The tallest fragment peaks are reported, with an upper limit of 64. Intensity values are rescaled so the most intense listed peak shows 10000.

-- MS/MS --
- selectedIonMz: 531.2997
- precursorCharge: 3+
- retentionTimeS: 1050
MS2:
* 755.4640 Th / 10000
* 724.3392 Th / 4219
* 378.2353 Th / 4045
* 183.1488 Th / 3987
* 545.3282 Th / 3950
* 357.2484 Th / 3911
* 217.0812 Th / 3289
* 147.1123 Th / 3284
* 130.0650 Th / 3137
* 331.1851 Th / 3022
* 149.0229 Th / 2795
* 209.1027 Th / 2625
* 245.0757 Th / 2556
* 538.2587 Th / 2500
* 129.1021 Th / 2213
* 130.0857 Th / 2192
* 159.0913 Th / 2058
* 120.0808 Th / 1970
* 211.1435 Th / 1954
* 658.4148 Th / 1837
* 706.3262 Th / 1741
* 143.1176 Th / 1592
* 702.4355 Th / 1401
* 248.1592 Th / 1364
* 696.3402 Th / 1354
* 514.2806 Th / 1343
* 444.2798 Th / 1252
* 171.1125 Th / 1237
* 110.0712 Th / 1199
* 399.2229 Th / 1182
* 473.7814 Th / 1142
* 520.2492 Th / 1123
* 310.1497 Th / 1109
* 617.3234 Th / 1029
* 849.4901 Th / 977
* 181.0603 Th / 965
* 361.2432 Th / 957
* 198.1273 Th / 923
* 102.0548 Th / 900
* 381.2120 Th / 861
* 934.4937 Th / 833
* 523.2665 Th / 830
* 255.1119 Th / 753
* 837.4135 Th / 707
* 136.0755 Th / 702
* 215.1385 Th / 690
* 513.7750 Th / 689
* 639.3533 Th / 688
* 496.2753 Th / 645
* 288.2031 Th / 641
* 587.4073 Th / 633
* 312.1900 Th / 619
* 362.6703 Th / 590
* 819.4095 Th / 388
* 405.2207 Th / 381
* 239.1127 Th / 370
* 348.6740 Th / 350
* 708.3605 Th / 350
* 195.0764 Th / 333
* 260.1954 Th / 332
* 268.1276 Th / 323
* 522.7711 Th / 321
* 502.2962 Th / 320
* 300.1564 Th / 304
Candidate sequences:
1. AHTLDWLPITSPIK, probability 99%
Formula: C75H118N18O20
Calculated monoisotopic mass: 1590.8770 Da
Backbone bonds with an ion: 11 of 13
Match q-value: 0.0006
Residues whose order the peaks leave open: A1-H2, L4-D5
Identified fragments: 147.1123 y1, 260.1954 y2, 357.2484 y3, 444.2798 y4, 545.3282 y5, 658.4148 y6, 755.4640 y7, 378.2353 y7^2, 209.1027 b2, 310.1497 b3, 538.2587 b5, 724.3392 b6, 362.6703 b6^2, 129.1021 y1-H2O, 130.0857 y1-NH3, 405.2207 b4-H2O, 520.2492 b5-H2O, 706.3262 b6-H2O, 819.4095 b7-H2O, 696.3402 a6, 183.1488 int(LP-CO), 211.1435 int(LP), 215.1385 int(TL), 239.1127 int(HT), 312.1900 int(PIT), 399.2229 int(PITS), 496.2753 int(PITSP), 110.0712 imm(H), 159.0913 imm(W)

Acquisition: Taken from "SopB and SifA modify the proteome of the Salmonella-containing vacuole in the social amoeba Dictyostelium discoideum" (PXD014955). Species in the dataset: Dictyostelium discoideum and Salmonella enterica subsp. enterica serovar Typhimurium str. 14028S. Experimental condition: fraction: gel slice 2. Protease: trypsin. Acquisition details: instrument Q Exactive, fragmentation HCD.